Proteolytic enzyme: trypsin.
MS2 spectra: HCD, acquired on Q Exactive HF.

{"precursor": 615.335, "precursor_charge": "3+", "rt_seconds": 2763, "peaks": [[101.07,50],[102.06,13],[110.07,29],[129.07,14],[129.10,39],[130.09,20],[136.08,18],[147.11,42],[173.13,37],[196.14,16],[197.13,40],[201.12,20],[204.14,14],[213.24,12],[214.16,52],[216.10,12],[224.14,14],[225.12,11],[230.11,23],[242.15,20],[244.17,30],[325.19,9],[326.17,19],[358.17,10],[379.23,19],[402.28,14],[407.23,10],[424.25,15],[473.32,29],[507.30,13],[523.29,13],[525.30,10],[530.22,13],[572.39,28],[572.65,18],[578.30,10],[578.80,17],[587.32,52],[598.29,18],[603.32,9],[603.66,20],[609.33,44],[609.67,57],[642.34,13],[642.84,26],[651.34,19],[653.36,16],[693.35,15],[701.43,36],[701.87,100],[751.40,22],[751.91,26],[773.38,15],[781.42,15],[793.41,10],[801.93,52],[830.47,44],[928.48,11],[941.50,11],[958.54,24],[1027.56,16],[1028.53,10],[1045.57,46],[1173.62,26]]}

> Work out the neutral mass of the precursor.
1842.983 Da, which is the difference m/z − 1.00728 multiplied by 3.

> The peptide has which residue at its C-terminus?
Residue: lysine (K).

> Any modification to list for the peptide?
Modifications to report: none.

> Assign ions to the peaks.
* 701.87 = y12++
* 609.67 = parent-NH3+++
* 587.32 = y10++
* 801.93 = y14++
* 214.16 = a2+
* 101.07 = a1+
* 1045.57 = y9+
* 609.33 = parent-H2O+++
* 830.47 = y7+
* 147.11 = y1+
* 129.10 = y1-H2O+
* 173.13 = internal TV-CO
* 701.43 = y6+
* 473.32 = y4+
* 572.39 = y5+
* 1173.62 = y10+
* 642.84 = y11-NH3++
* 751.91 = y13++ M+1
* 958.54 = y8+
* 230.11 = internal TQ
* 751.40 = y13++
* 242.15 = b2+
* 201.12 = internal TV
* 130.09 = y1-NH3+
* 326.17 = b3-NH3+
* 651.34 = y11++
* 572.65 = y15+++
* 578.80 = y10-NH3++
* 653.36 = b6-H2O+
* 1027.56 = y9-H2O+
* 424.25 = b4-H2O+
* 781.42 = b7-H2O+
* 693.35 = y12-NH3++
* 224.14 = b2-H2O+
* 402.28 = y3+
* 102.06 = immonium E
* 642.34 = y11-H2O++
* 523.29 = y9++
* 216.10 = internal QS
* 225.12 = b2-NH3+
* 941.50 = y8-NH3+
* 358.17 = internal TQQ
* 1028.53 = y9-NH3+
* 793.41 = y14-NH3++
* 525.30 = b5-H2O+
* 407.23 = y7-NH3++
* 325.19 = b3-H2O+

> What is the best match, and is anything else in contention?
QLTVTQQSQEEVARVK [99%]